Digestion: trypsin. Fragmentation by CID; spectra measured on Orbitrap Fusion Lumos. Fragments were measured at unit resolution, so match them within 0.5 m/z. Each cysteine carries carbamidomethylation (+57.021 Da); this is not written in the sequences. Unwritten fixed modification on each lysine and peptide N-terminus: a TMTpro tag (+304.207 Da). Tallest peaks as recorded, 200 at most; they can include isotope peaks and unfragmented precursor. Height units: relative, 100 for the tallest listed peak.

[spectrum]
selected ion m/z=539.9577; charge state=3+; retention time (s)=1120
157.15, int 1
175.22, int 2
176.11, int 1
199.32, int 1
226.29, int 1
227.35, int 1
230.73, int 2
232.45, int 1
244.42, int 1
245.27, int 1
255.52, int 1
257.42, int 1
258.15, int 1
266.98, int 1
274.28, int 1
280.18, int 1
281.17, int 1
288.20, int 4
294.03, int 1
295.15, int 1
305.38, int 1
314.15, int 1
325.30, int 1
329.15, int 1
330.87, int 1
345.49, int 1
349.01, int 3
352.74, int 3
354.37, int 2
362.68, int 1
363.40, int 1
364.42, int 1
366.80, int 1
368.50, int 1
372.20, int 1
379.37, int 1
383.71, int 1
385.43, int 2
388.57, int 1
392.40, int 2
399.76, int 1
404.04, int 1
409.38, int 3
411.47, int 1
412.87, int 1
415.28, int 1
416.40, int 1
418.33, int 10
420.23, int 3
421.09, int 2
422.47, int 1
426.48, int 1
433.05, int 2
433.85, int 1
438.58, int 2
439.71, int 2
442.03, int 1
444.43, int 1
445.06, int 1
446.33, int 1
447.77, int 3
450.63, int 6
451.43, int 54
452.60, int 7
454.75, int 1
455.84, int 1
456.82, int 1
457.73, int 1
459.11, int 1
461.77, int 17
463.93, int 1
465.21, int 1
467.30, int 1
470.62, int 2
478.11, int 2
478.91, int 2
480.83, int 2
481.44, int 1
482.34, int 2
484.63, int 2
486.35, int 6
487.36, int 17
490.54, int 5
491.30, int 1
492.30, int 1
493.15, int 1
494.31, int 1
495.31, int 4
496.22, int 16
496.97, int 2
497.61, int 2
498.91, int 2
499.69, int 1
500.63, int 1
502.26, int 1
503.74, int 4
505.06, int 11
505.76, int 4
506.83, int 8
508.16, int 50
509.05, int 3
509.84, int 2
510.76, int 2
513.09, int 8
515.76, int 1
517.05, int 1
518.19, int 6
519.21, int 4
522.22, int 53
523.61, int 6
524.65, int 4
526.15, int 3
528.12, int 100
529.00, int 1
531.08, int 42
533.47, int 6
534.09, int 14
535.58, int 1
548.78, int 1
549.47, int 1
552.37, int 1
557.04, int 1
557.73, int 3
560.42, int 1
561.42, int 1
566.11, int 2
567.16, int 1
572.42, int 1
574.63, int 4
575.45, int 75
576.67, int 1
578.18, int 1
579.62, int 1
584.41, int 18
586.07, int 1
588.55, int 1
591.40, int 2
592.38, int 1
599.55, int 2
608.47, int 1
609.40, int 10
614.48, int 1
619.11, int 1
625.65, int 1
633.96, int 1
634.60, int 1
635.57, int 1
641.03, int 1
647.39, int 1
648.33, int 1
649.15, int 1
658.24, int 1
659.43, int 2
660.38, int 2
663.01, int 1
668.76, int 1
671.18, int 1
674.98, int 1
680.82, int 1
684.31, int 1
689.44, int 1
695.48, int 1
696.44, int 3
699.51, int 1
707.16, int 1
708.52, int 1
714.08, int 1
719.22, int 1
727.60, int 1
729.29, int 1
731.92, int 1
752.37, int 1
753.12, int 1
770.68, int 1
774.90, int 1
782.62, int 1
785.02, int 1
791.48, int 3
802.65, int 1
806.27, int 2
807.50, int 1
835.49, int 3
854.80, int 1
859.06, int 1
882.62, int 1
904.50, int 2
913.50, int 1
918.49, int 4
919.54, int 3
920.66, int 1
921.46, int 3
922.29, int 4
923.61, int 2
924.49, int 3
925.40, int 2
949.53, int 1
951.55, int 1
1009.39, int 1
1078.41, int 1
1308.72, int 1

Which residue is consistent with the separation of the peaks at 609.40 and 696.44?
Observed 87.04, residue mass 87.03, matched to serine (S).

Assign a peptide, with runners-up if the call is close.
* DASEQSSSAK	0.99

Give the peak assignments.
mz,ion
418.33,b5++
420.23,b1+
451.43,y1+
452.60,y1+ 13C
461.77,b6++
496.22,b7-H2O++
505.06,b7++
522.22,y2+
534.09,precursor-H2O+++
575.45,b9-H2O++
584.41,b9++
609.40,y3+
696.44,y4+
835.49,b5+
922.29,b6+

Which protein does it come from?
Meiosis regulator and mRNA stability factor 1 (MARF1, Q9Y4F3), residues 618 to 627.

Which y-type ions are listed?
y1, y2, y3 and y4.